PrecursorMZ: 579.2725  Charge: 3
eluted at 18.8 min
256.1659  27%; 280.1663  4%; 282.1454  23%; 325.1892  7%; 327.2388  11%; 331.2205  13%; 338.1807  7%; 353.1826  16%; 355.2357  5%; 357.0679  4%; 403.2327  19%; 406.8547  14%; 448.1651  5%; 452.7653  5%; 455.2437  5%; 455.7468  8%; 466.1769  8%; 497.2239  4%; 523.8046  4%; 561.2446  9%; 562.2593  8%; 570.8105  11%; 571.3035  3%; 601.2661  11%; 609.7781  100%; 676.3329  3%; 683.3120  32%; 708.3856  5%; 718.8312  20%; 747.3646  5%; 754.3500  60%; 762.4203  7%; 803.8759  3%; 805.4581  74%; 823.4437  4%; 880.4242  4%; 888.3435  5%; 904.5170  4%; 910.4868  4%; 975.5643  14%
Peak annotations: [(331.2205, "y2 +RR"), (497.2239, "y8²⁺"), (609.7781, "y10²⁺ +PQ"), (683.3120, "y11²⁺ +F"), (718.8312, "y12²⁺ +A"), (754.3500, "y13²⁺ +A"), (601.2661, "y10-NH3²⁺"), (282.1454, "b3-H2O"), (353.1826, "b4-H2O")]
Peptide: EVAAFPQAC(cam)MNADRR 0.99
Modified residues: carbamidomethylation on C9
Formula: C71H114N24O23S2
Matched intensity: 48%
Bond coverage: 6 of 14
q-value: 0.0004
Observed mass: 1734.796 Da
Residues whose order the peaks leave open: E1-V2, P6-Q7, A8-D13

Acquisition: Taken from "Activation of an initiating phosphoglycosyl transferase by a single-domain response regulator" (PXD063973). Sample origin: Myxococcus xanthus DK 1622. The study asks how the phosphorylated single-domain response regulator EpsW activates exopolysaccharide biosynthesis in Myxococcus xanthus. It compares whole-cell proteomes of an epsW deletion mutant and wild type, and uses MiniTurbo proximity labelling (mTurbo-EpsW versus an sfGFP-mTurbo control) in wild type, difE and difD difG mutant backgrounds to find EpsW interaction partners. The sample: strain: DK1622 background; material: cells. Proteins were subjected to digestion with trypsin. MS/MS on Orbitrap Exploris 480, fragmentation by HCD.